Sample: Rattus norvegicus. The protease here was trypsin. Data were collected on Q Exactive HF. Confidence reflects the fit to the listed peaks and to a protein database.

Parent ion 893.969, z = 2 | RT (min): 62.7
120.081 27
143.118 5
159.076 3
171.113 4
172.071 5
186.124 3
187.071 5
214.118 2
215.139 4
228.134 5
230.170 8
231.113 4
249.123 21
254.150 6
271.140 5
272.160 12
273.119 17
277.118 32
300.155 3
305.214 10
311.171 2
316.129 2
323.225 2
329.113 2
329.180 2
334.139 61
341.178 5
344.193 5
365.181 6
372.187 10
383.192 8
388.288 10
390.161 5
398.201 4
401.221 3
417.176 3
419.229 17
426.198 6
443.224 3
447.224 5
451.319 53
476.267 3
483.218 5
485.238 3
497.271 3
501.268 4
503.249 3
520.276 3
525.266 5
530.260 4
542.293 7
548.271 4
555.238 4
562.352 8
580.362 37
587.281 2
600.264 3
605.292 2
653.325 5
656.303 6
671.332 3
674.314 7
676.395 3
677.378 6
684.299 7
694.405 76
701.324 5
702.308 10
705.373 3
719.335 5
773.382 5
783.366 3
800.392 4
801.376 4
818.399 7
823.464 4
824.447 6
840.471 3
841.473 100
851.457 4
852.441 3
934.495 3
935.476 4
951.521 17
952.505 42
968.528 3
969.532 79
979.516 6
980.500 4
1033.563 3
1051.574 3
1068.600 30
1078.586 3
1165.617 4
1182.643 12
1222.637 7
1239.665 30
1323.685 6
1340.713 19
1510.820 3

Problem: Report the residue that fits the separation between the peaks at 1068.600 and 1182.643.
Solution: A difference of 114.043 is observed; it matches asparagine (N), residue mass 114.043.

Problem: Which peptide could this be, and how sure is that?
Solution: FEGLTGNVQFNEK[+304.2071]
Confidence in the match: 99%

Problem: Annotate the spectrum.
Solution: 120.081: imm(F) | 143.118: int(GL-CO) | 159.076: int(TG) | 171.113: int(GL) | 172.071: int(GN) | 186.124: int(NV-CO) | 187.071: int(EG) | 214.118: int(NV) | 215.139: int(LT) | 228.134: int(VQ) | 249.123: a2+ | 254.150: int(GLT-H2O) | 271.140: int(GNV) | 272.160: int(GLT) | 273.119: int(TGN) | 277.118: b2+ | 300.155: int(EGL) | 305.214: intact tag | 316.129: b3-H2O+ | 329.180: int(GLTG) | 334.139: b3+ | 372.187: int(TGNV) | 419.229: a4+ | 447.224: b4+ | 451.319: y1+ | 520.276: a5+ | 530.260: b5-H2O+ | 548.271: b5+ | 562.352: y2-H2O+ | 580.362: y2+ | 587.281: b6-H2O+ | 605.292: b6+ | 676.395: y3-H2O+ | 677.378: y3-NH3+ | 694.405: y3+ | 701.324: b7-H2O+ | 702.308: b7-NH3+ | 719.335: b7+ | 800.392: b8-H2O+ | 801.376: b8-NH3+ | 818.399: b8+ | 823.464: y4-H2O+ | 824.447: y4-NH3+ | 841.473: y4+ | 951.521: y5-H2O+ | 952.505: y5-NH3+ | 969.532: y5+ | 1051.574: y6-NH3+ | 1068.600: y6+ | 1165.617: y7-NH3+ | 1182.643: y7+ | 1222.637: y8-NH3+ | 1239.665: y8+ | 1323.685: y9-NH3+ | 1340.713: y9+ | 1510.820: y11+